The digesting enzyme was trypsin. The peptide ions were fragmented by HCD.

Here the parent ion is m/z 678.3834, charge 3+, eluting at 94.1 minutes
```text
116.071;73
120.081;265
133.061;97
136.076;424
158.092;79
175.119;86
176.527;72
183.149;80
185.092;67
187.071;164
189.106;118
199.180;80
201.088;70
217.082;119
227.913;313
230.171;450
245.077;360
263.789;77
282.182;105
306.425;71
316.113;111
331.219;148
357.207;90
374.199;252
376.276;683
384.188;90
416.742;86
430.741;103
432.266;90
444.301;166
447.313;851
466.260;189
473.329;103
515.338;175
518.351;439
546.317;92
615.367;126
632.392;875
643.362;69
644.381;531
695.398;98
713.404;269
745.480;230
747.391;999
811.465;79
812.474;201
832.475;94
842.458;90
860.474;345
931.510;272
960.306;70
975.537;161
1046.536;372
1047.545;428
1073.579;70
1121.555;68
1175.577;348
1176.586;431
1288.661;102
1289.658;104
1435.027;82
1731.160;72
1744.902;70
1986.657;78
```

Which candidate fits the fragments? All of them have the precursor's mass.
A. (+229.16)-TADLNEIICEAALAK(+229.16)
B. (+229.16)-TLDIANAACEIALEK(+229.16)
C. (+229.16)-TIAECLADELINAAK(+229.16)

C, namely (+229.16)-TIAECLADELINAAK(+229.16).

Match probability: 99%
Annotated peaks: 187.071 [AD internal], 201.088 [AE internal], 217.082 [DE-CO internal], 230.171 [cleaved tag], 245.077 [DE internal], 316.113 [ADE internal], 331.219 [b1], 376.276 [y1], 444.301 [b2], 447.313 [y2], 515.338 [b3], 518.351 [y3], 615.367 [y4-NH3], 632.392 [y4], 644.381 [b4], 745.480 [y5], 747.391 [b5], 832.475 [a6], 842.458 [b6-H2O], 860.474 [b6], 931.510 [b7], 1046.536 [b8], 1047.545 [b8 M+1], 1175.577 [b9], 1176.586 [b9 M+1], 1288.661 [b10], 1289.658 [b10 M+1]